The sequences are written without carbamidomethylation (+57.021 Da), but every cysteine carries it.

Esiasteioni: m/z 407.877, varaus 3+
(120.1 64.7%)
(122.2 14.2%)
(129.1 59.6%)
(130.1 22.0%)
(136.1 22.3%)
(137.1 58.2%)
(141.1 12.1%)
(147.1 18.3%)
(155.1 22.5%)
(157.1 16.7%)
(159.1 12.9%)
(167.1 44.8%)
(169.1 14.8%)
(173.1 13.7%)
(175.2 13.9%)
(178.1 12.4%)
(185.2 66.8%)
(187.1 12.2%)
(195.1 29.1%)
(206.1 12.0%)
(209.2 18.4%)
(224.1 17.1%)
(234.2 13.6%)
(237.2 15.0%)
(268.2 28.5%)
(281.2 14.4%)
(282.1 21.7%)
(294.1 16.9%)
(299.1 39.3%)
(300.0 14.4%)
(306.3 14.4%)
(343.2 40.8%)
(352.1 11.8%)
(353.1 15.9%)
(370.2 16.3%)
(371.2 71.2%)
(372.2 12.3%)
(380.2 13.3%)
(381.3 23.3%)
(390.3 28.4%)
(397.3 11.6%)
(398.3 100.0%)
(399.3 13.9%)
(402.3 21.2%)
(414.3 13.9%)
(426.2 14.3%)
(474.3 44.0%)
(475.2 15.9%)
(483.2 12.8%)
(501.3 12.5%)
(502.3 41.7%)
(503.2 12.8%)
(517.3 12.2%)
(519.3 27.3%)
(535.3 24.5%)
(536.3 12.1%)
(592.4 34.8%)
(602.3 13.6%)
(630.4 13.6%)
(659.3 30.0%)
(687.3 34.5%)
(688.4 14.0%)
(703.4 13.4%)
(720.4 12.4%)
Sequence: R[Label:13C(6)15N(4)]GFMQGHVNR[Label:13C(6)15N(4)]
Assignment confidence: firm, 99%
Also possible: nothing close
PTMs: a heavy SILAC label on R1 and a heavy SILAC label on R10
Chemical formula: C38[13C]12H80N12[15N]8O13S
Monoisotopic mass: 1220.6100 Da
Cleavages seen: 8 of 9
Protein's organism: Homo sapiens
Stretches of unproven order: R1-G2
Annotated peaks: 185.2 y1, 299.1 y2, 398.3 y3, 535.3 y4, 592.4 y5, 720.4 y6, 426.2 y7^2+, 224.1 b2, 371.2 b3, 502.3 b4, 630.4 b5, 687.3 b6, 519.3 b9^2+, 167.1 y1-H2O, 281.2 y2-H2O, 282.1 y2-NH3, 517.3 y4-H2O, 206.1 b2-H2O, 343.2 a3, 120.1 immonium F, 372.2 b3 isotope, 399.3 y3 isotope, 503.2 b4 isotope, 688.4 b6 isotope

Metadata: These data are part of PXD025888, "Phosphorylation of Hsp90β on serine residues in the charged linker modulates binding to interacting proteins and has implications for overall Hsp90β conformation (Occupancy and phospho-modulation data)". Species: Homo sapiens. What were the spectra measured on? Orbitrap Fusion. Low-resolution MS/MS; allow 0.5 m/z on fragment masses.